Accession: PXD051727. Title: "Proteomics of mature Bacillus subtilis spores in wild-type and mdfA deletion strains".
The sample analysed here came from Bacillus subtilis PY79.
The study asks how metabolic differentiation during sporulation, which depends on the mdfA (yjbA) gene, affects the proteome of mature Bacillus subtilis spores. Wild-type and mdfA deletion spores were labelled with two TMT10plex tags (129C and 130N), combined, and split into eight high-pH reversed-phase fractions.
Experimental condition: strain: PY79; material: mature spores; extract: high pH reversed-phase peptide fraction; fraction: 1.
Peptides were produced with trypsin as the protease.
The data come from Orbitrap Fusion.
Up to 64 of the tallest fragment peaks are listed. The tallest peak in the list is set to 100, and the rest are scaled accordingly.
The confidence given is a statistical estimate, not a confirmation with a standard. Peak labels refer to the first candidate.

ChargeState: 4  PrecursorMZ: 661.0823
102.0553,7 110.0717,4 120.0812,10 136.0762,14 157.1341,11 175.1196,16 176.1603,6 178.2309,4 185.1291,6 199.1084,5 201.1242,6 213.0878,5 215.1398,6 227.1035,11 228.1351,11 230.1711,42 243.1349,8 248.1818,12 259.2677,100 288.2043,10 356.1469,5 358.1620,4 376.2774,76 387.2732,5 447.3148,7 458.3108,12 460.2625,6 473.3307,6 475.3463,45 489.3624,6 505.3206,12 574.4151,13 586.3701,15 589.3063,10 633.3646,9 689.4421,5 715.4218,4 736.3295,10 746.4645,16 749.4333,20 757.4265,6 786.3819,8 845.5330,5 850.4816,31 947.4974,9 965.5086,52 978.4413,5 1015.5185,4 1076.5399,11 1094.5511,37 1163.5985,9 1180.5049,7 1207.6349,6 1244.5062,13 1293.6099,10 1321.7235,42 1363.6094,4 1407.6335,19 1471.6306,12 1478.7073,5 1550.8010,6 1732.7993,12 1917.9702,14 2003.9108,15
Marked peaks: 376.2774 y1 +K(+229.16); 475.3463 y2 +V; 574.4151 y3 +V; 689.4421 y4 +D; 746.4645 y5 +G; 845.5330 y6 +V; 1550.8010 y12; 460.2625 b2 +(+229.16)-TE; 589.3063 b3 +E; 978.4413 b6 +M(+15.99)NQ; 1244.5062 b8 +ID(+37.95); 1471.6306 b10 +VQ; 786.3819 b5-64; 1180.5049 b8-64; 1407.6335 b10-64; 1732.7993 b13-64; 2003.9108 b16-64; 102.0553 immonium E; 230.1711 cleaved tag
Proposed peptide: (+229.16)-TEEM(+15.99)NQIDVQVPEVGDVVK(+229.16) + a calcium ion in place of two protons (+37.947 Da) (site open)
Certainty: 90%
Also possible: none
Protein: Small ribosomal subunit protein bS1 homolog (ypfD, P38494)
Protein positions: 2-20
Neutral mass: 2640.300 Da